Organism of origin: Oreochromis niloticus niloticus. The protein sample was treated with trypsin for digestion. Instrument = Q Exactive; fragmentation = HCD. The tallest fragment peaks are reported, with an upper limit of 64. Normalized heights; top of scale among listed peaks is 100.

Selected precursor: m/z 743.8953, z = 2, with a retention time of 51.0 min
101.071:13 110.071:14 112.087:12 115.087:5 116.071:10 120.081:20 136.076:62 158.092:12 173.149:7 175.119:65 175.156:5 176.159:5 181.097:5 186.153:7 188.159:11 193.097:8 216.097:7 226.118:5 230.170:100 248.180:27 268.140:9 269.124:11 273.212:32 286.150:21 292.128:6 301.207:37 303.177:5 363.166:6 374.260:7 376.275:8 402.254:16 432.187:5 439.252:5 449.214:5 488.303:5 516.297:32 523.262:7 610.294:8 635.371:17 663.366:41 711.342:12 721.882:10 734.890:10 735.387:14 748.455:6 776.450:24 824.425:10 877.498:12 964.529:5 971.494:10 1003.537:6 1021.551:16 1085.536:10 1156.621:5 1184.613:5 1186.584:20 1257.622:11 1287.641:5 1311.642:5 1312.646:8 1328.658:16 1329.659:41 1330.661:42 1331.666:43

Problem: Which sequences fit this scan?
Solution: (tmt)-ATNFLTSGYQR
Confidence: 0.99

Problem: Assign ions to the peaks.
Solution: cleaved tag = 230.170, y1 = 175.119, imm Y = 136.076, b4 = 663.366, b1 = 301.207, b3 = 516.297, a1 = 273.212, b5 = 776.450, y2-NH3 = 286.150, imm F = 120.081, y10 = 1186.584, a4 = 635.371, b2 = 402.254, b8 = 1021.551, precursor-NH3++ = 735.387, imm Q = 101.071, y1-NH3 = 158.092, b6 = 877.498, y6 = 711.342, imm R-NH3 = 112.087, y7 = 824.425, y8 = 971.494, y9 = 1085.536, precursor-H2O++ = 734.890, y5 = 610.294, y4 = 523.262, internal-TN = 216.097, a2 = 374.260, internal-YQ = 292.128, internal-TNF = 363.166, b8-H2O = 1003.537, a5 = 748.455, b9 = 1184.613, y2 = 303.177, y3-NH3 = 449.214, a3 = 488.303, b7 = 964.529, a9 = 1156.621